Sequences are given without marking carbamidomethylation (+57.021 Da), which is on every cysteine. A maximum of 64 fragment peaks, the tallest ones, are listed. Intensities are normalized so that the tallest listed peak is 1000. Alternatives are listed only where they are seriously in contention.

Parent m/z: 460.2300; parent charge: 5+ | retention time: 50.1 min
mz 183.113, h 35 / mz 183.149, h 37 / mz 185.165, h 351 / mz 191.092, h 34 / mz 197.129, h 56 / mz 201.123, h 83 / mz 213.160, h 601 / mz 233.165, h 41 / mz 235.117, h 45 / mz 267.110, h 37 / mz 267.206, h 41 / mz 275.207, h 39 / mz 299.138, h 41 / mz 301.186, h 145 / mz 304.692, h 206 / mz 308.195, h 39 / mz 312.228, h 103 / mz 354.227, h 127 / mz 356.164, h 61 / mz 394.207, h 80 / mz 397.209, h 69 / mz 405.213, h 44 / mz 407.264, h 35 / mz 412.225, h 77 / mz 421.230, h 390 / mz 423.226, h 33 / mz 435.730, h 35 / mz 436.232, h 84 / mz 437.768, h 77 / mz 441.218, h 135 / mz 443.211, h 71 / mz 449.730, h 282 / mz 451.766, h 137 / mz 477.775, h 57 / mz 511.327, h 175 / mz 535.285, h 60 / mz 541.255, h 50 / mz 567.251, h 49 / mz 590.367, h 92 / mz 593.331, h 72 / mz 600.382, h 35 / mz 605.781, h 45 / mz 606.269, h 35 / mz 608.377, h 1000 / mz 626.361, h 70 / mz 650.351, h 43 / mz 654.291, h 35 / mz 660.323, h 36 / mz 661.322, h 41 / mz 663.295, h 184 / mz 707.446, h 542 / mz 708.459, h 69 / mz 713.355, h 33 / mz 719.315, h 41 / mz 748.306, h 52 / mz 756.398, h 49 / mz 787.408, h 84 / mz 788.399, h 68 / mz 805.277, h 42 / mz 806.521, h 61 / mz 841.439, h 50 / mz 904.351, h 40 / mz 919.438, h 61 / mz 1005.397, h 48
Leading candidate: QPLTVEHMYEDISQDHVKK (highly likely, 90%)
PTMs: none
Molecular formula: C100H157N27O33S
Calculated monoisotopic mass: 2296.1158 Da
Mass error: -0.9 ppm
Share of listed intensity explained: 20%
Backbone bonds with an ion: 5 of 18
Measured neutral mass: 2296.114 Da
Order not fixed by the main ion series: Q1-E10, S13-Q14, D15-V17
What each peak is: 275.21 y2 | 394.21 b7-H2O++ | 412.23 y7-H2O++ | 421.23 y7++ | 423.23 b4-NH3 | 477.78 y8++ | 535.29 y9++ | 541.26 b9-H2O++ | 605.78 b10-H2O++ | 606.27 b10-NH3++ | 626.36 y5 | 650.35 b6-H2O | 663.30 b11-H2O++ | 787.41 b7-H2O | 788.40 b7-NH3 | 919.44 b8-NH3

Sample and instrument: Sample origin: Homo sapiens. Sample details: material: exosomes (extracellular vesicles) from AML blasts; clinical group: acute myeloid leukemia; method: LC-MS/MS, Q Exactive. Digested with trypsin. Fragmentation | HCD.